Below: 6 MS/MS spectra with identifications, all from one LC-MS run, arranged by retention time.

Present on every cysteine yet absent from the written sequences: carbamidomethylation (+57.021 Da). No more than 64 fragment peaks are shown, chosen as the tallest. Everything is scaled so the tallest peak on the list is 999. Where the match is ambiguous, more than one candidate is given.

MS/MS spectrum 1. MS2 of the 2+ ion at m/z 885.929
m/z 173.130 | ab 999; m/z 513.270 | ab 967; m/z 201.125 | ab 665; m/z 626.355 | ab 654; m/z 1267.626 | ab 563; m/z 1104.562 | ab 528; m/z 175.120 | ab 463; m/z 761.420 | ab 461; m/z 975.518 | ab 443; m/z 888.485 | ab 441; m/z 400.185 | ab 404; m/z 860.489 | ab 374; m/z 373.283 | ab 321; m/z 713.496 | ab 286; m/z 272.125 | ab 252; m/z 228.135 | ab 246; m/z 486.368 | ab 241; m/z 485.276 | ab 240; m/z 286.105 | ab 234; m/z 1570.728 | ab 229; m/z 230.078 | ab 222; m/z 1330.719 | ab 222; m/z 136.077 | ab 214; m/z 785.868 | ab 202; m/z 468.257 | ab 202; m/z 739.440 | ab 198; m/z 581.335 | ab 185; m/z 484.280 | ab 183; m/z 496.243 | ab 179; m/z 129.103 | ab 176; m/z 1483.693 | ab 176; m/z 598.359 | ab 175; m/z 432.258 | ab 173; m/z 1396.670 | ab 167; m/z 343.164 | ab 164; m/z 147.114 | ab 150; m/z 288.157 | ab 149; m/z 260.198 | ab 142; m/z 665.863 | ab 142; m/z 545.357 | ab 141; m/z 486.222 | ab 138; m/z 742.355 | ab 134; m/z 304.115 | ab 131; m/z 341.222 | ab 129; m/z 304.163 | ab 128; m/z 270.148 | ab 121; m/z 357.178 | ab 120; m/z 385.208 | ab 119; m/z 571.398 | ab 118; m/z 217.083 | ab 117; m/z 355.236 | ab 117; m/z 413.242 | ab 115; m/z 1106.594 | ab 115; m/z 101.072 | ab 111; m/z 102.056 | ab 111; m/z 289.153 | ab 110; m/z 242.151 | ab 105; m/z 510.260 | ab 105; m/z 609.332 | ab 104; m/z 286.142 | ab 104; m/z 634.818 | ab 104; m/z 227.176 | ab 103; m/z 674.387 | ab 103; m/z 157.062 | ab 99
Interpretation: SLSSEYEDVSELKER
Assignment confidence: almost certain
Modified residues: none
Backbone bonds with an ion: 12 of 14
Taxon: Candida albicans
Fragment assignments: 102.056 is immonium E, 136.077 is immonium Y, 173.130 is a2+, 175.120 is y1+, 201.125 is b2+, 217.083 is SE internal, 270.148 is b3-H2O+, 286.105 is SSE-H2O internal, 288.157 is b3+, 304.115 is SSE internal, 304.163 is y2+, 357.178 is b4-H2O+, 432.258 is y3+, 486.222 is b5-H2O+, 674.387 is y5+, 742.355 is y12++, 761.420 is y6+, 785.868 is y13++, 860.489 is y7+, 975.518 is y8+, 1104.562 is y9+, 1267.626 is y10+, 1396.670 is y11+, 1483.693 is y12+, 1570.728 is y13+

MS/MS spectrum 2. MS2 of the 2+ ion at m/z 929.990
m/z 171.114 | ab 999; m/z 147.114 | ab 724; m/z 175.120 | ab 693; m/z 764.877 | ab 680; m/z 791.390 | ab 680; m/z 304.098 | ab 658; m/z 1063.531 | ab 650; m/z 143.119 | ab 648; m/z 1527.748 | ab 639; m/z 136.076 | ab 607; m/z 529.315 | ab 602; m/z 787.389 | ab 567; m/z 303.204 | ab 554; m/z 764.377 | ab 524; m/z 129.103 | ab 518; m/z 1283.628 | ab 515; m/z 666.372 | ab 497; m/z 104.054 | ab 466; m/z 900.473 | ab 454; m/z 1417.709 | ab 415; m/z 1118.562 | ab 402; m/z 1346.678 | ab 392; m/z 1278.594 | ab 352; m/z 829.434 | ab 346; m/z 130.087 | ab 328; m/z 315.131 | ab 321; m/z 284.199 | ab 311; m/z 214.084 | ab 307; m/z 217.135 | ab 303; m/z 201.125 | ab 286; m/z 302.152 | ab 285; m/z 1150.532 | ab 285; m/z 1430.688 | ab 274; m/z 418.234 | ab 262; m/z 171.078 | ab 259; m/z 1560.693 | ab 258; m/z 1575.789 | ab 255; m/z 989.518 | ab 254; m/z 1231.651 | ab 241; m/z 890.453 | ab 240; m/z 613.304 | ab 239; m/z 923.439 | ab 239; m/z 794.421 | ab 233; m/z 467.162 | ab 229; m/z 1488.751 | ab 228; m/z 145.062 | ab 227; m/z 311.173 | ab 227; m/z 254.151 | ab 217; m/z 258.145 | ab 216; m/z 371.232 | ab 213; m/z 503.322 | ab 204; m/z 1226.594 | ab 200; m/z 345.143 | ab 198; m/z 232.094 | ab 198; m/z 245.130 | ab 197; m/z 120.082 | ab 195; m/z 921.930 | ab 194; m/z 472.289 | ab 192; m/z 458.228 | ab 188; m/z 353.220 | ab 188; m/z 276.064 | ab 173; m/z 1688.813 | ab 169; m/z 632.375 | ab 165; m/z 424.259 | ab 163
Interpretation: AVLSAADIEVEEEKVEK
Assignment confidence: almost certain
Modified residues: none
Backbone bonds with an ion: 11 of 16
Taxon: Candida albicans
Fragment assignments: 129.103 is y1-H2O+, 130.087 is y1-NH3+, 143.119 is a2+, 147.114 is y1+, 171.114 is b2+, 258.145 is y2-H2O+, 284.199 is b3+, 345.143 is SAAD internal, 353.220 is b4-H2O+, 371.232 is b4+, 424.259 is b5-H2O+, 503.322 is y4+, 890.453 is y7+, 989.518 is y8+, 1118.562 is y9+, 1231.651 is y10+, 1346.678 is y11+, 1417.709 is y12+, 1488.751 is y13+, 1575.789 is y14+
Probable second peptide in the scan: SGSTPFGYYAYHGPSIR (2+), giving 145.062 is b2+, 175.120 is y1+, 232.094 is b3+, 472.289 is y4+, 529.315 is y5+, 666.372 is y6+, 829.434 is y7+, 900.473 is y8+, 1063.531 is y9+, 1226.594 is y10+, 1283.628 is y11+, 1430.688 is y12+, 1527.748 is y13+

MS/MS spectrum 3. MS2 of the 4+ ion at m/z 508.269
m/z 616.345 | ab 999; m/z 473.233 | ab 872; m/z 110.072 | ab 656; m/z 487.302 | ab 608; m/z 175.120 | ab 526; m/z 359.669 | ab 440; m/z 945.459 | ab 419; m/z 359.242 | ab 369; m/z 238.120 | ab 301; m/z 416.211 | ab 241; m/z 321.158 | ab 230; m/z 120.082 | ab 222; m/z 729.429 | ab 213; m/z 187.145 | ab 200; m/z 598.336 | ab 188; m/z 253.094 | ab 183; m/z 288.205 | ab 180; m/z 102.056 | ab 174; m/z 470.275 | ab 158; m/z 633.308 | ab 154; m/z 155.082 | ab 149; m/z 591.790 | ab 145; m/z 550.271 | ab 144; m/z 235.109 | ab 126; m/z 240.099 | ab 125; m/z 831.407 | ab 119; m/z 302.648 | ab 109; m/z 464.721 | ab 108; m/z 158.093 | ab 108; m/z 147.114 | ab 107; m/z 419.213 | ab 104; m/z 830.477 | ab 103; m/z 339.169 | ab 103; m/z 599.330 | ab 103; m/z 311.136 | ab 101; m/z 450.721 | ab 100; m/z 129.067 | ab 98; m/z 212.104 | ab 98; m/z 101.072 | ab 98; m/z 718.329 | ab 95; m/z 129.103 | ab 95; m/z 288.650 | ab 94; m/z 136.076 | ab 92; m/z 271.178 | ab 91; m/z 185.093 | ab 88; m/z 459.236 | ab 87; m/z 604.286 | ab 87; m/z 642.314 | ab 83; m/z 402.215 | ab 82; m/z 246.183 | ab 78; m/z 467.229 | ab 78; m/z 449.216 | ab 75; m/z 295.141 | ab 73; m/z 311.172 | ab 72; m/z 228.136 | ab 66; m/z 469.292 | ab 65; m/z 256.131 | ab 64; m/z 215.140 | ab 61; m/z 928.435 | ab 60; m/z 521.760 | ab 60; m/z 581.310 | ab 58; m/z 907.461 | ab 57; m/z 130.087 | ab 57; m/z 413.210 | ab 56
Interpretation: HDLTHNLNPGTTIEQALR
Assignment confidence: almost certain
Modified residues: none
Backbone bonds with an ion: 15 of 17
Taxon: Candida albicans
Fragment assignments: 101.072 is immonium Q, 102.056 is immonium E, 110.072 is immonium H, 155.082 is PG internal, 158.093 is y1-NH3+, 175.120 is y1+, 187.145 is LT-CO internal, 212.104 is NP internal, 215.140 is LT internal, 228.136 is NL internal, 238.120 is PGT-H2O internal, 253.094 is b2+, 256.131 is PGT internal, 271.178 is y2-NH3+, 288.205 is y2+, 302.648 is b5++, 359.242 is y3+, 359.669 is b6++, 416.211 is b7++, 449.216 is b4-H2O+, 464.721 is b8-NH3++, 467.229 is b4+, 469.292 is y4-H2O+, 470.275 is y4-NH3+, 473.233 is b8++, 487.302 is y4+, 521.760 is b9++, 550.271 is b10++, 591.790 is b11-H2O++, 598.336 is y5-H2O+, 604.286 is b5+, 616.345 is y5+, 642.314 is b12-H2O++, 718.329 is b6+, 729.429 is y6+, 830.477 is y7+, 928.435 is b8-NH3+, 945.459 is b8+

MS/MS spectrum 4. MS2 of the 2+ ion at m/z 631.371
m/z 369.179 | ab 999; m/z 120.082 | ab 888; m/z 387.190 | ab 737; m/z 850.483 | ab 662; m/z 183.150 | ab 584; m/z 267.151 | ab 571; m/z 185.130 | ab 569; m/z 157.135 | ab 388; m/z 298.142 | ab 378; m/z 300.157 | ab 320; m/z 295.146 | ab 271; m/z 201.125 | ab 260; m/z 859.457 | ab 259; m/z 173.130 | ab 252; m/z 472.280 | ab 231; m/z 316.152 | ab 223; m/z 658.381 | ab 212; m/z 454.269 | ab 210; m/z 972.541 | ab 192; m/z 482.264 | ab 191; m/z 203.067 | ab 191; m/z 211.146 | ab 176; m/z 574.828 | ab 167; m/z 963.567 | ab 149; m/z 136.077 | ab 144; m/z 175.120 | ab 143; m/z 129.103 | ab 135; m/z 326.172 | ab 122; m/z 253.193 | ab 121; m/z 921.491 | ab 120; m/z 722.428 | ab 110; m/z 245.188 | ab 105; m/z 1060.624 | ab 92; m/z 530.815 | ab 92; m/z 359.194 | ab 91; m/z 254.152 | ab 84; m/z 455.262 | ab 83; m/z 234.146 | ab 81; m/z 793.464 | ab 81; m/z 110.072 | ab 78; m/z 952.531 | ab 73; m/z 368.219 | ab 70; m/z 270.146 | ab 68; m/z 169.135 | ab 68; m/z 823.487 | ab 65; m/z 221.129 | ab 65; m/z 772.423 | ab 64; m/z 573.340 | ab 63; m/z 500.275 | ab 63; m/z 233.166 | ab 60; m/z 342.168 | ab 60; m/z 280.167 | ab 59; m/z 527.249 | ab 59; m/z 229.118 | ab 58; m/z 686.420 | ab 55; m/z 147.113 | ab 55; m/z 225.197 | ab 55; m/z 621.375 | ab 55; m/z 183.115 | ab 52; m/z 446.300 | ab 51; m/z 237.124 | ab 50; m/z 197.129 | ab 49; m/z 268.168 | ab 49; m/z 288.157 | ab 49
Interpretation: IPVEHLGDLLR
Assignment confidence: highly likely
Modified residues: none
Backbone bonds with an ion: 7 of 10
Taxon: Candida albicans
Fragment assignments: 110.072 is immonium H, 175.120 is y1+, 183.150 is a2+, 211.146 is b2+, 573.340 is y5+, 574.828 is y10++, 686.420 is y6+, 823.487 is y7+, 952.531 is y8+
Probable second peptide in the scan: LSPIGATVYLAR (2+), giving 201.125 is b2+, 621.375 is y5+, 722.428 is y6+, 793.464 is y7+, 850.483 is y8+, 963.567 is y9+, 1060.624 is y10+

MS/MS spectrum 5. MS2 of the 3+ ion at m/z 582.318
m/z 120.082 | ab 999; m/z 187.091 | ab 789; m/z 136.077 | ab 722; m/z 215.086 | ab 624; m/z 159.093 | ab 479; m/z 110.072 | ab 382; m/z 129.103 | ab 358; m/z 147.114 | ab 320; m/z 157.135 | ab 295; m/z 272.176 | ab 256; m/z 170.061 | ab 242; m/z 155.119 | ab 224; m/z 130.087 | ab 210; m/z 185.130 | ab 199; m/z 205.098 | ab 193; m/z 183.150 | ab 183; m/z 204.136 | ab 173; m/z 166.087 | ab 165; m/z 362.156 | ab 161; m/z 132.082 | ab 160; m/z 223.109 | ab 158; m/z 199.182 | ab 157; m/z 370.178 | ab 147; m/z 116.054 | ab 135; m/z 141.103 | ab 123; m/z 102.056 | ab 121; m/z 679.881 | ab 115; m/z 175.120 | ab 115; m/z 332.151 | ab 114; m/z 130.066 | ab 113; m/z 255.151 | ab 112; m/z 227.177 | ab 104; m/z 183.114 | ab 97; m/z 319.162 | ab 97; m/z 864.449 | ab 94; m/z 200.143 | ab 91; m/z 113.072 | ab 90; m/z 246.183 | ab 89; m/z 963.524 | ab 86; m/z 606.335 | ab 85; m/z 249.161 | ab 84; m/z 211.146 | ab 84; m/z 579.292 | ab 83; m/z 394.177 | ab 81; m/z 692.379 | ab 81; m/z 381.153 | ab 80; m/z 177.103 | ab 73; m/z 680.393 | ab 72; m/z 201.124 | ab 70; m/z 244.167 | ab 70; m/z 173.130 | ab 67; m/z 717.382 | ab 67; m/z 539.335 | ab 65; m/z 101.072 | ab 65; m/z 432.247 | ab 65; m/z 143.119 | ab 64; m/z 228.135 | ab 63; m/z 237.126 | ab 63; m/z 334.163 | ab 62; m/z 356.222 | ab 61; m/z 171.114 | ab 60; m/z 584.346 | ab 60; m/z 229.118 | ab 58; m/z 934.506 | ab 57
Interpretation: LASDPINHLFEVYVK
Assignment confidence: highly likely
Modified residues: none
Backbone bonds with an ion: 4 of 14
Taxon: Candida albicans
Fragment assignments: 102.056 is immonium E, 110.072 is immonium H, 120.082 is immonium F, 129.103 is y1-H2O+, 130.087 is y1-NH3+, 136.077 is immonium Y, 147.114 is y1+, 157.135 is a2+, 185.130 is b2+, 244.167 is a3+, 246.183 is y2+, 679.881 is y11++

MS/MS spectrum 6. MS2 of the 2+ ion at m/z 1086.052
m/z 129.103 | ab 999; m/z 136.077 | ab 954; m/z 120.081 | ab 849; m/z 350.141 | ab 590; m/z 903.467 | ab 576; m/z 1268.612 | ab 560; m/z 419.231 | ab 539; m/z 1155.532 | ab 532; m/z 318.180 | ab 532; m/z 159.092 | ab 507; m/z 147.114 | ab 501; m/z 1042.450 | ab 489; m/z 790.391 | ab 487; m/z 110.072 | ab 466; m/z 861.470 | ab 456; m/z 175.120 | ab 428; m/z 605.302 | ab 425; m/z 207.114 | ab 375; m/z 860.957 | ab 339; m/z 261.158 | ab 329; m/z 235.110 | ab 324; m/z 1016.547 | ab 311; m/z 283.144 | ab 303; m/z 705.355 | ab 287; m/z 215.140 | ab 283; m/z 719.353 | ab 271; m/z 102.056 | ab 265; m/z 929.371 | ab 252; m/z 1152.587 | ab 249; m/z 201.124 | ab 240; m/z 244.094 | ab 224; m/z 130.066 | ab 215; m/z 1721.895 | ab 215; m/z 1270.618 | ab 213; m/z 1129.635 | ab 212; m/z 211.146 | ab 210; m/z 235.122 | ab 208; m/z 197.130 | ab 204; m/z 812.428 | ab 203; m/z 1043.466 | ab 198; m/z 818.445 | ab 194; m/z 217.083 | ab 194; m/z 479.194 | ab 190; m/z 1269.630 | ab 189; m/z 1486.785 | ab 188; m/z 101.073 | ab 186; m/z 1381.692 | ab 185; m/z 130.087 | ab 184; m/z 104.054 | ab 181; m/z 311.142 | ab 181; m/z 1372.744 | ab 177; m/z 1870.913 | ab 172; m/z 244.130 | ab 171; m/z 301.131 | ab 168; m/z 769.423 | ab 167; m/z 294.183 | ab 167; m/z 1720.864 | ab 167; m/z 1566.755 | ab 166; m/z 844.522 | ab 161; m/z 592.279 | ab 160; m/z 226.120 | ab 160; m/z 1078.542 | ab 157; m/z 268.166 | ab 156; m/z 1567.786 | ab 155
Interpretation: SFDTPHDELLILANWTGNK
Assignment confidence: almost certain
Modified residues: none
Backbone bonds with an ion: 16 of 18
Taxon: Candida albicans
Fragment assignments: 102.056 is immonium E, 110.072 is immonium H, 120.081 is immonium F, 129.103 is y1-H2O+, 130.087 is y1-NH3+, 147.114 is y1+, 159.092 is immonium W, 207.114 is a2+, 217.083 is DT internal, 235.110 is b2+, 244.130 is y2-NH3+, 261.158 is y2+, 301.131 is NW internal, 318.180 is y3+, 350.141 is b3+, 419.231 is y4+, 605.302 is y5+, 705.355 is PHDELL internal, 719.353 is y6+, 790.391 is y7+, 812.428 is y14++, 860.957 is y15++, 903.467 is y8+, 929.371 is b8+, 1016.547 is y9+, 1042.450 is b9+, 1129.635 is y10+, 1155.532 is b10+, 1268.612 is b11+, 1381.692 is b12+, 1486.785 is y13+, 1566.755 is b14+

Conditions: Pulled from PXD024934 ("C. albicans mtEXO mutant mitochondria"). Derived from Candida albicans. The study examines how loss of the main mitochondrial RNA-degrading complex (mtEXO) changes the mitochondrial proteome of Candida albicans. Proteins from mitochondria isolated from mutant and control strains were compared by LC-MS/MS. Sample details: material: isolated mitochondria; extract: FASP trypsin digest. Digestion protease: trypsin. Peptides were fragmented with HCD and the spectra were recorded on LTQ Orbitrap Elite.